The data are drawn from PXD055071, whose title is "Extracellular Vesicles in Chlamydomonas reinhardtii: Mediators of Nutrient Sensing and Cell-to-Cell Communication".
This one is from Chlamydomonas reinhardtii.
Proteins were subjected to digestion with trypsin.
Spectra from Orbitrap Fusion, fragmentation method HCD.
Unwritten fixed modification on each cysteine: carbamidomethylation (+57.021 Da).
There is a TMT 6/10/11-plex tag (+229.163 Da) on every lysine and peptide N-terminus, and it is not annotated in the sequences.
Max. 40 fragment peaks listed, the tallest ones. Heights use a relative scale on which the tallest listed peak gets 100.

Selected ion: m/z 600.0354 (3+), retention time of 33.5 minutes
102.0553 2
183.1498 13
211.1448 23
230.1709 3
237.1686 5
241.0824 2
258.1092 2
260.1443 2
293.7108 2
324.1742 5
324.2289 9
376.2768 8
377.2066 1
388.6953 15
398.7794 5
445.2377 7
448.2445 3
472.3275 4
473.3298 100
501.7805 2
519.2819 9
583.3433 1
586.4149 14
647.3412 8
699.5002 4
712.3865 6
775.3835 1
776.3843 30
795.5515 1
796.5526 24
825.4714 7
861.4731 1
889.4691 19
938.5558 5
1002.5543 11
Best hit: M[+15.9949]AAQELLPLLPK
Confidence: 99%
Formula: C77[13C]8H146N16[15N]2O21S; Precursor mass error: +0.2 ppm; Intensity explained: 89%; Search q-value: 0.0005; Source protein: Calcium-transporting ATPase (CHLRE_12g505350v5, A0A2K3D2Z5); Protein's organism: Chlamydomonas reinhardtii; Order taken from the database: none
Fragment matches:
| m/z | ion |
|---|---|
| 473.3298 | y2 |
| 776.3843 | b5 |
| 796.5526 | y5 |
| 211.1448 | internal LP |
| 889.4691 | b6 |
| 586.4149 | y3 |
| 183.1498 | internal LP-CO |
| 1002.5543 | b7 |
| 519.2819 | b3 |
| 324.2289 | internal LLP |
| 376.2768 | y1 |
| 647.3412 | b4 |
| 825.4714 | b6-CH4SO |
| 712.3865 | b5-CH4SO |
| 398.7794 | y5²⁺ |
| 938.5558 | b7-CH4SO |
| 237.1686 | y2²⁺ |
| 699.5002 | y4 |
| 230.1709 | whole tag |
| 448.2445 | b2 |
| 258.1092 | internal QE |
| 293.7108 | y3²⁺ |
| 102.0553 | imm E |
| 861.4731 | a6 |
| 583.3433 | b4-CH4SO |
| 377.2066 | b1 |